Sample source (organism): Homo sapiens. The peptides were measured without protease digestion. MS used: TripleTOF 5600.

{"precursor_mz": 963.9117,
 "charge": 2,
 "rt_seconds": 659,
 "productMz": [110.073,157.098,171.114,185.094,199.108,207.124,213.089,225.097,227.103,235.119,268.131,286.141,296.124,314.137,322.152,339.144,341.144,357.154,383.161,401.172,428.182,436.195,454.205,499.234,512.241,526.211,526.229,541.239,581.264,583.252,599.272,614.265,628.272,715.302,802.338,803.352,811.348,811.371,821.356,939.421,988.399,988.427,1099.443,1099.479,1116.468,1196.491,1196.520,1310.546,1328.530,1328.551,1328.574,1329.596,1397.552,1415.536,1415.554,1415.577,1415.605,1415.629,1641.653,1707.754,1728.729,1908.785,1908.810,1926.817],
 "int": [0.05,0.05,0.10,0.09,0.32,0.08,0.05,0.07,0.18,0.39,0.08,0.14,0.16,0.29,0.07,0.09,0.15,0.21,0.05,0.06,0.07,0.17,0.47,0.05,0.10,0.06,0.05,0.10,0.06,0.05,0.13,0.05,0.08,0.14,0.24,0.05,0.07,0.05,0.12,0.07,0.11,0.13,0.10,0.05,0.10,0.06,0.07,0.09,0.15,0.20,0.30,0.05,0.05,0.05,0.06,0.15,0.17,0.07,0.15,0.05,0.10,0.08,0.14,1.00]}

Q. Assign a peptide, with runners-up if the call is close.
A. {"TPSPESPDQWSSSSPHSN": "99%"}

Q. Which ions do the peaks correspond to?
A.
m/z 110.073: imm H
m/z 157.098: internal PS-28
m/z 171.114: a_2
m/z 185.094: internal PS
m/z 199.108: b_2
m/z 207.124: internal PH-28
m/z 213.089: internal PD
m/z 225.097: internal HS
m/z 227.103: internal PE
m/z 235.119: internal PH
m/z 268.131: b_3-18
m/z 286.141: b_3
m/z 296.124: internal SPE-18
m/z 314.137: internal SPE
m/z 322.152: internal SPH
m/z 339.144: y_3-18
m/z 357.154: y_3
m/z 428.182: internal SPDQ
m/z 436.195: y_4-18
m/z 454.205: y_4
m/z 512.241: b_5
m/z 541.239: y_5
m/z 581.264: b_6-18
m/z 599.272: b_6
m/z 628.272: y_6
m/z 715.302: y_7
m/z 802.338: y_8
m/z 811.348: b_8
m/z 821.356: y_15^2
m/z 939.421: b_9
m/z 988.399: y_9
m/z 1099.443: y_10-17
m/z 1116.468: y_10
m/z 1310.546: y_12-18
m/z 1328.551: y_12
m/z 1397.552: y_13-18
m/z 1415.577: y_13
m/z 1641.653: y_15
m/z 1707.754: b_16
m/z 1728.729: y_16
m/z 1926.817: precursor

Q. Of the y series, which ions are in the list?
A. y3, y4, y5, y6, y7, y8, y9, y10, y12, y13, y15 and y16.

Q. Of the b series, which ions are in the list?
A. b2, b3, b5, b6, b8, b9 and b16.

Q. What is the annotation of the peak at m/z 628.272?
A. m/z 628.272, ion y_6, the last 6 residues (SSPHSN), charge 1+.